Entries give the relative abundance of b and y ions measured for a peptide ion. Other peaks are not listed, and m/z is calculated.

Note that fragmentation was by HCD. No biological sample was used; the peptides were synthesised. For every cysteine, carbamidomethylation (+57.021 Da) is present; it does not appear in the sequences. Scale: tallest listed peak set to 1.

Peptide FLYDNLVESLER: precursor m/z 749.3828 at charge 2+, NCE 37
175.12: 0.46 y1
261.16: 0.46 b2
304.16: 0.09 y2
417.25: 0.08 y3
424.22: 0.03 b3
504.28: 0.57 y4
539.25: 0.08 b4
619.31: 0.02 y10^2
633.32: 0.68 y5
653.29: 0.02 b5
732.39: 1.00 y6
766.38: 0.02 b6
845.47: 0.35 y7
959.52: 0.61 y8
1074.54: 0.61 y9
1237.61: 0.80 y10
1350.69: 0.05 y11

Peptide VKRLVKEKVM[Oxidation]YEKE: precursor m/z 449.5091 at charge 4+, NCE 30
148.06: 0.52 y1
203.10: 0.05 y3^2
276.16: 0.17 y2
298.72: 0.09 b5^2
360.91: 0.07 b9^3
362.76: 0.11 b6^2
384.27: 0.07 b3
400.54: 0.04 y9^3
427.28: 0.05 b7^2
464.28: 0.05 b11^3
471.25: 0.05 y11^3
491.33: 0.15 b8^2
497.36: 0.17 b4
507.29: 0.12 b12^3
523.29: 0.25 y12^3
536.26: 0.09 y8^2
540.87: 0.09 b9^2
549.99: 0.11 b13^3
565.99: 1.00 y13^3
568.26: 0.07 y4
596.42: 0.10 b5
600.30: 0.22 y9^2
649.84: 0.05 y10^2
695.92: 0.07 b11^2
715.30: 0.05 y5
760.44: 0.27 b12^2
853.56: 0.05 b7

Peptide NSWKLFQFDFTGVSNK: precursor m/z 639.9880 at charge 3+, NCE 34
131.08: 0.01 y2^2
147.11: 0.34 y1
202.08: 0.35 b2
261.16: 0.35 y2
303.17: 0.03 y6^2
348.19: 0.76 y3
376.70: 0.04 y7^2
388.16: 0.23 b3
447.26: 0.16 y4
452.74: 0.03 b7^2
504.28: 1.00 y5
516.26: 0.05 b4
605.33: 0.89 y6
629.34: 0.24 b5
752.39: 0.61 y7
765.90: 0.11 y13^2
776.41: 0.18 b6
858.94: 0.05 y14^2
867.42: 0.52 y8
904.47: 0.14 b7
1014.49: 0.40 y9
1142.55: 0.06 y10
1166.56: 0.11 b9
1289.62: 0.09 y11
1402.70: 0.06 y12

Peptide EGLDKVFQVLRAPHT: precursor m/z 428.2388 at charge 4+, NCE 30
120.07: 0.17 y1
129.07: 0.04 y2^2
187.07: 0.03 b2
257.12: 0.15 y2
291.16: 0.02 y5^2
347.70: 0.14 y6^2
354.18: 0.12 y3
356.87: 0.07 y9^3
397.24: 0.54 y7^2
425.21: 0.05 y4
432.59: 0.32 y11^3
461.27: 0.91 y8^2
470.93: 0.62 y12^3
485.28: 0.02 b13^3
508.63: 0.10 y13^3
508.77: 0.02 b9^2
527.64: 0.20 y14^3
534.80: 1.00 y9^2
581.32: 0.11 y5
584.34: 0.54 y10^2
648.38: 0.12 y11^2
694.40: 0.31 y6
705.90: 0.08 y12^2
793.47: 0.25 y7
921.53: 0.08 y8
1068.59: 0.03 y9

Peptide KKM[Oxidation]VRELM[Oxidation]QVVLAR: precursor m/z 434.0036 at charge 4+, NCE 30
129.10: 0.29 b2^2
175.12: 0.17 y1
180.12: 0.01 y3^2
229.66: 0.02 y4^2
246.16: 0.10 y2
301.18: 0.01 b7^3
350.19: 0.10 b8^3
359.24: 0.52 y3
392.88: 0.06 b9^3
394.73: 0.02 b6^2
451.27: 0.12 b7^2
458.31: 1.00 y4
524.79: 0.50 b8^2
557.38: 0.05 y5
588.82: 0.55 b9^2
638.35: 0.11 b10^2
685.44: 0.02 y6
687.88: 0.01 b11^2

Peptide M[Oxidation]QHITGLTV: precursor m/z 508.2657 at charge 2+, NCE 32
110.07: 0.07 imm. H
118.09: 0.44 y1
219.13: 1.00 y2
276.10: 0.04 b2
342.66: 0.10 b6^2
399.20: 0.02 b7^2
413.16: 0.35 b3
449.73: 0.14 b8^2
526.24: 0.41 b4
627.29: 0.18 b5
684.31: 0.77 b6
797.40: 0.82 b7
898.45: 0.10 b8

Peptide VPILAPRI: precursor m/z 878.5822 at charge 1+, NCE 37
197.13: 1.00 b2
310.21: 1.00 b3
385.26: 0.52 y3
423.30: 0.84 b4
456.29: 0.21 y4
494.33: 0.61 b5
569.38: 0.16 y5
747.49: 0.25 b7
779.51: 0.15 y7

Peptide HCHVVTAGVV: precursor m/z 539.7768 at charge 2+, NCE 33
118.09: 0.14 y1
217.15: 0.10 y2
274.18: 0.02 y3
298.10: 0.10 b2
317.15: 0.22 b5^2
367.67: 0.28 b6^2
403.19: 0.19 b7^2
431.70: 1.00 b8^2
435.16: 0.20 b3
534.22: 0.32 b4
633.29: 0.27 b5
734.34: 0.07 b6
805.38: 0.07 b7
862.40: 0.82 b8
961.47: 0.08 b9

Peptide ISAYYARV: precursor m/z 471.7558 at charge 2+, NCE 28
118.09: 0.02 y1
201.12: 0.21 b2
272.16: 0.03 b3
274.19: 0.01 y2
336.18: 0.03 y5^2
345.22: 0.07 y3
508.29: 0.31 y4
671.35: 0.40 y5
742.39: 0.82 y6
829.42: 1.00 y7

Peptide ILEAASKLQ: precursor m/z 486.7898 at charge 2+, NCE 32
147.08: 0.41 y1
227.18: 1.00 b2
260.16: 0.28 y2
273.67: 0.07 y5^2
356.22: 0.17 b3
357.21: 0.05 b7^2
388.26: 0.33 y3
427.26: 0.04 b4
475.29: 0.53 y4
546.32: 0.56 y5
585.32: 0.03 b6
617.36: 0.80 y6
713.42: 0.12 b7
746.40: 0.97 y7
859.49: 0.23 y8

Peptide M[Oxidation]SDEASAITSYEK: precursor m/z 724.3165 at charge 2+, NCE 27
147.11: 0.09 y1
235.07: 0.70 b2
276.16: 0.13 y2
350.10: 0.35 b3
439.22: 0.17 y3
479.14: 0.39 b4
526.25: 0.30 y4
550.18: 0.26 b5
627.30: 0.74 y5
637.21: 0.09 b6
708.25: 0.09 b7
740.38: 0.43 y6
811.42: 0.43 y7
821.33: 0.09 b8
898.45: 1.00 y8
969.49: 0.70 y9
1098.53: 0.35 y10
1213.56: 0.39 y11
1300.59: 0.22 y12

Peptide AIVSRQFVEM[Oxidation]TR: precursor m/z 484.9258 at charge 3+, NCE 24
185.13: 0.09 b2
541.77: 0.01 y8^2
552.24: 0.05 y4
585.29: 0.19 y9^2
634.82: 1.00 y10^2
651.31: 0.02 y5
691.37: 0.03 y11^2
802.46: 0.02 b7

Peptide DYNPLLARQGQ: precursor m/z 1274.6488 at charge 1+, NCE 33
147.08: 0.02 y1
279.10: 0.07 b2
332.16: 0.06 y3
393.14: 0.26 b3
488.26: 0.10 y4
490.19: 0.27 b4
559.29: 0.09 y5
603.28: 0.22 b5
672.38: 0.06 y6
716.36: 0.14 b6
785.46: 0.01 y7
787.40: 0.09 b7
882.52: 0.19 y8
943.50: 0.19 b8
996.56: 0.04 y9
1071.56: 0.05 b9
1128.58: 0.10 b10
1159.62: 1.00 y10